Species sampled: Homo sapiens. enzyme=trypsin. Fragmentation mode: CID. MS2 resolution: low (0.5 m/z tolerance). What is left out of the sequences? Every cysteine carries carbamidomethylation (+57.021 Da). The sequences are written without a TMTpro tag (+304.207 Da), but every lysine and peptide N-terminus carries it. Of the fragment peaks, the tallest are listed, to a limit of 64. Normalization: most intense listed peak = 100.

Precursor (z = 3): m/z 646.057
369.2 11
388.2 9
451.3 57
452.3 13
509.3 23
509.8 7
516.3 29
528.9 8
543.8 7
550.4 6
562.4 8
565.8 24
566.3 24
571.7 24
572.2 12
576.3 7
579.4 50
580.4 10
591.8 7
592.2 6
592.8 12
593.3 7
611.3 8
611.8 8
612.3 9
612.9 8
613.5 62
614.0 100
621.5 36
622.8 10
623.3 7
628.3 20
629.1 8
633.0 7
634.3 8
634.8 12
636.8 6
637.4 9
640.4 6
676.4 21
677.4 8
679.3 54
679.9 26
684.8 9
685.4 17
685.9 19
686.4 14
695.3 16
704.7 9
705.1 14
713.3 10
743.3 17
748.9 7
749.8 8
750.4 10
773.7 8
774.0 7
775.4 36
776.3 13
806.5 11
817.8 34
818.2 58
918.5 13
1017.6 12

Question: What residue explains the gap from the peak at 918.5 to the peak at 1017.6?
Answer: The difference is 99.1, which corresponds to valine (V), residue mass 99.1.

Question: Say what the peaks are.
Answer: y1 +K = 451.3; y2 +Q = 579.4; y4 +NL = 806.5; y9^2 = 695.3; b3 +ELE = 676.4; b5 +LE = 918.5; b6 +V = 1017.6; b6^2 = 509.3; b8^2 +IN = 622.8; b9^2 +L = 679.3; y2-NH3 = 562.4; b8-H2O^2 = 614.0; y1 isotope = 452.3; y2 isotope = 580.4; b3 isotope = 677.4

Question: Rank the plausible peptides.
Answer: ELELEVINLQK
Est. probability: 99%
Runners-up: nothing close

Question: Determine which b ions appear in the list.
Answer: b3, b5, b6, b8 and b9.

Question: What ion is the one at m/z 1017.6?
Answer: m/z 1017.6 is labelled b6, which refers to the first 6 residues (ELELEV), charge 1+.

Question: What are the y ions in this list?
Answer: y1, y2, y4 and y9.